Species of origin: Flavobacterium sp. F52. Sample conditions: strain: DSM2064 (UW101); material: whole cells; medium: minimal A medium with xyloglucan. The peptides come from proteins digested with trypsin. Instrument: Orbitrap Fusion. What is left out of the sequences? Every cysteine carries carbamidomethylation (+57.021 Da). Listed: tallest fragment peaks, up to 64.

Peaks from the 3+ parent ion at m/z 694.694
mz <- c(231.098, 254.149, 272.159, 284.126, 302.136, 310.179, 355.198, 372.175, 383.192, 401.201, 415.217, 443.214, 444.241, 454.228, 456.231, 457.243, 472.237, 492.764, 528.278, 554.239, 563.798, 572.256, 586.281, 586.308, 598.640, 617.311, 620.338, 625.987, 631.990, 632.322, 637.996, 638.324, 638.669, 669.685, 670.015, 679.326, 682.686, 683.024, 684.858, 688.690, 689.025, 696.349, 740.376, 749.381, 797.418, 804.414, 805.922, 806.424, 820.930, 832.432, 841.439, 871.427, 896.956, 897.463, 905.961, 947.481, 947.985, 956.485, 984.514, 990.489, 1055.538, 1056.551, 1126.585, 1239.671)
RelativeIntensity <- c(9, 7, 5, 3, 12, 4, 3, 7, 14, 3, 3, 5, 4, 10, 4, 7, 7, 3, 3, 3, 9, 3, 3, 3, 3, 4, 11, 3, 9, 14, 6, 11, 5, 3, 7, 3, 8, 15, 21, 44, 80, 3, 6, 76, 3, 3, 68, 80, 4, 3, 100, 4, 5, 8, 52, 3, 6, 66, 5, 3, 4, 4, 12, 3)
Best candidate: GLTEAIEEIAALREEFYK, very strong, 99%
Mods: none
Molecular formula: C94H148N22O31
Explained intensity: 85%
Bonds covered: 14 of 17
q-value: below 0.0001
Residues the ladder does not order: G1-L2, R13-E14, Y17-K18
Annotation: 310.18: y2 | 457.24: y3 | 586.28: y4 | 871.43: y6 | 984.51: y7 | 492.76: y7^2 | 528.28: y8^2 | 1126.59: y9 | 563.80: y9^2 | 1239.67: y10 | 620.34: y10^2 | 684.86: y11^2 | 749.38: y12^2 | 805.92: y13^2 | 841.44: y14^2 | 905.96: y15^2 | 638.00: y16^3 | 272.16: b3 | 401.20: b4 | 472.24: b5 | 956.49: b9 | 832.43: y14-H2O^2 | 896.96: y15-H2O^2 | 947.48: y16-H2O^2 | 254.15: b3-H2O | 383.19: b4-H2O | 454.23: b5-H2O | 696.35: b7-H2O | 804.41: b15-H2O^2 | 444.24: a5 | 688.69: precursor-H2O^3 | 689.03: precursor-NH3^3 | 231.10: internal TE | 302.14: internal TEA | 372.18: internal IEE | 415.22: internal LTEA | 443.21: internal EAIE | 806.42: y13^2 M+1 | 897.46: y15-H2O^2 M+1